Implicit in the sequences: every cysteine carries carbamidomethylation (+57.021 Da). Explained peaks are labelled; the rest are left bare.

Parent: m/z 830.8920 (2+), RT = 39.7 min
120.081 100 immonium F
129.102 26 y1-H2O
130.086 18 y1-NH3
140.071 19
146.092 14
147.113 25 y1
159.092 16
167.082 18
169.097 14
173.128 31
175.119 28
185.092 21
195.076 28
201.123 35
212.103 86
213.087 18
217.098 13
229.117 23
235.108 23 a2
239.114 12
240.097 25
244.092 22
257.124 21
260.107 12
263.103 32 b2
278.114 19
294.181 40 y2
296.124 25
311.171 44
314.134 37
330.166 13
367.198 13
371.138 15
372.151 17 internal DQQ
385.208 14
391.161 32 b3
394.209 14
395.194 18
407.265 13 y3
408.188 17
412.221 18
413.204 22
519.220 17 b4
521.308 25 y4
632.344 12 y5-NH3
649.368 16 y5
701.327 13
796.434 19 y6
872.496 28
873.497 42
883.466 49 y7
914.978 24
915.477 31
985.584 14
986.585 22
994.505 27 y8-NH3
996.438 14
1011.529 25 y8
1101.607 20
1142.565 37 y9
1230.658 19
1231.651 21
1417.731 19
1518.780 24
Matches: {"FDQQMQSFQNLFK": "near certain, 99%"}
Modified residues: none
Molecular formula: C75H109N19O22S
Calculated monoisotopic mass: 1659.7715 Da
Error: -1.3 ppm
Matched intensity: 35%
Bonds covered: 11 of 12
Protein: UTP--glucose-1-phosphate uridylyltransferase (EmuJ_000843500, A0A068Y7S5)
Order not fixed by the main ion series: F1-D2

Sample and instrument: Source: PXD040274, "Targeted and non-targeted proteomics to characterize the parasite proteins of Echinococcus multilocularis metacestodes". The sample was sourced from Echinococcus multilocularis. Recorded for this sample: material: metacestode vesicle tissue; method: nanoLC C18, Q Exactive, data-dependent label-free. Enzyme: trypsin. Acquired with HCD fragmentation.